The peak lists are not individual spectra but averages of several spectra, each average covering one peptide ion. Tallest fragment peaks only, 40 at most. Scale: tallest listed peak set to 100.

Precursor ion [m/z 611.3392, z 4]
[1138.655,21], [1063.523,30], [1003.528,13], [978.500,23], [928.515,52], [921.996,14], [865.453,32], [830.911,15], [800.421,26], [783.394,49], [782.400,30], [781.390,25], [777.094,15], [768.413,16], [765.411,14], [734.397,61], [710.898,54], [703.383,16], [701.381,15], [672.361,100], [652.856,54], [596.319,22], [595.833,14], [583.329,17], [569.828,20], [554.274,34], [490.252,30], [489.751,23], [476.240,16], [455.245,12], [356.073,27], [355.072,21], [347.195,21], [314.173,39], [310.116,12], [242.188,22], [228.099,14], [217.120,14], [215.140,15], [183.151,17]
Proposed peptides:
* LKGSTLLGHDPANPLKQPVEAEK | 0.99
Mods: none | Formula: C108H180N30O34 | Monoisotopic mass: 2441.3278 Da | Order taken from the database: G3-L6, G8-H9, P11-A12, P18-V19, A21-K23
Interpreted peaks:
347.195	y3
476.240	y4
672.361	y6
800.421	y7
928.515	y8
1138.655	y10
569.828	y10^2
710.898	y13^2
768.413	y14^2
865.453	y16^2
921.996	y17^2
734.397	y21^3
777.094	y22^3
242.188	b2
595.833	b12^2
652.856	b13^2
701.381	b14^2
783.394	y7-NH3
215.140	int(TL)
310.116	int(GHD)

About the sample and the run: Sample organism: Escherichia coli. Dissociation method: HCD.